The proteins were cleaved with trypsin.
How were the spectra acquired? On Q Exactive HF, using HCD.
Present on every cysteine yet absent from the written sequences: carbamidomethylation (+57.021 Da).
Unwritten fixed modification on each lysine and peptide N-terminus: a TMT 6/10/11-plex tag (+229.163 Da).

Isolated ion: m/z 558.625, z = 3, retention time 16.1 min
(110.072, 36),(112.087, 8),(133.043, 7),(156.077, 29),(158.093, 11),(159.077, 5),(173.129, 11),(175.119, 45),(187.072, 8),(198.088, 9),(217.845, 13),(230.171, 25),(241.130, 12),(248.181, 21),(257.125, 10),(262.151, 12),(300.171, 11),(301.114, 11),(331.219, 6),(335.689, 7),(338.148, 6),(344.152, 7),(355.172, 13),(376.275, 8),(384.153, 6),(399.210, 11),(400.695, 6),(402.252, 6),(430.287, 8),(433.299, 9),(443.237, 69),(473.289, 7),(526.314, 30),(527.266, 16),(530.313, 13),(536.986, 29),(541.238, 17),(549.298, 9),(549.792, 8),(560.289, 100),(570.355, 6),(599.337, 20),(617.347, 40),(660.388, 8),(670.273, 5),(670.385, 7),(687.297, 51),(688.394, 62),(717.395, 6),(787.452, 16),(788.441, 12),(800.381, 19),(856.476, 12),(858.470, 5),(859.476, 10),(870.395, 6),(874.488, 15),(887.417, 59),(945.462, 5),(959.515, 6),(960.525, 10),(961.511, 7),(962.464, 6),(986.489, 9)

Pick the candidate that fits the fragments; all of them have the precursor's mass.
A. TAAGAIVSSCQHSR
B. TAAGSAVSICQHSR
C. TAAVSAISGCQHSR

It's B: TAAGSAVSICQHSR.

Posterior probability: 99%
Ion assignments:
* 110.07 = immonium H
* 112.09 = immonium R-NH3
* 133.04 = immonium C(cam)
* 158.09 = y1-NH3+
* 159.08 = internal SA
* 175.12 = y1+
* 230.17 = whole tag
* 262.15 = y2+
* 331.22 = b1+
* 344.15 = y5++
* 399.21 = y3+
* 400.70 = y6++
* 402.25 = b2+
* 473.29 = b3+
* 527.27 = y4+
* 530.31 = b4+
* 599.34 = b5-H2O+
* 617.35 = b5+
* 660.39 = a6+
* 670.27 = y5-NH3+
* 670.39 = b6-H2O+
* 687.30 = y5+
* 688.39 = b6+
* 787.45 = b7+
* 800.38 = y6+
* 856.48 = b8-H2O+
* 870.40 = y7-NH3+
* 874.49 = b8+
* 887.42 = y7+
* 986.49 = y8+